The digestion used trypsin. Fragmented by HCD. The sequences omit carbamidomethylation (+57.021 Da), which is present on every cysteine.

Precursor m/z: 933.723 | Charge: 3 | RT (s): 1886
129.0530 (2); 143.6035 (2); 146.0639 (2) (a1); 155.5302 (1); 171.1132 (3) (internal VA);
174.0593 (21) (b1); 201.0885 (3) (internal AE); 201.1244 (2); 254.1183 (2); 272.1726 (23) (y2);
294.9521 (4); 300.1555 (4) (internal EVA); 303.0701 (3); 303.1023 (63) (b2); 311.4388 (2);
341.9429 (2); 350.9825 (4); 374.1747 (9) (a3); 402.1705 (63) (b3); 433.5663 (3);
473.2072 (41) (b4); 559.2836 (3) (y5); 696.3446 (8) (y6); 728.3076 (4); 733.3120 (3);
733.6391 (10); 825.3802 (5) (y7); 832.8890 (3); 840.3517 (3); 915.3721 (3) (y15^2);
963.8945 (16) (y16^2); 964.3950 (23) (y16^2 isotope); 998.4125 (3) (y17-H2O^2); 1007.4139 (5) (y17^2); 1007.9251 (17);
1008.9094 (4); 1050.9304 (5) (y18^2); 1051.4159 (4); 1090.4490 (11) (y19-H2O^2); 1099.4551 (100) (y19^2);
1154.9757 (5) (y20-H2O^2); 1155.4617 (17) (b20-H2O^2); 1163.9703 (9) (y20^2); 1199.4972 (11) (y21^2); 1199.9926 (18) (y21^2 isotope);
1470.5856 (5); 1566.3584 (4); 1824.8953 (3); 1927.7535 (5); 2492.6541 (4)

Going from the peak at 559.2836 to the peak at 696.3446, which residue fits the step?
Delta = 137.0610; match: histidine (H) (residue mass 137.0589).

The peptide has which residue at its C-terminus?
That is arginine (R).

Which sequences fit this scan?
  [Acetyl]-MEVAEPSSPTEEEEEEEEHSAEPR | 99%

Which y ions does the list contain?
y2, y5, y6, y7, y15, y16, y17, y18, y19, y20 and y21.

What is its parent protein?
BRISC and BRCA1-A complex member 1 (BABAM1, Q9NWV8), residues 1 to 24.

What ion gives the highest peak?
The peak at m/z 1099.4551 comes from y19^2, that is, the last 19 residues (PSSPTEEEEEEEEHSAEPR), charge 2+.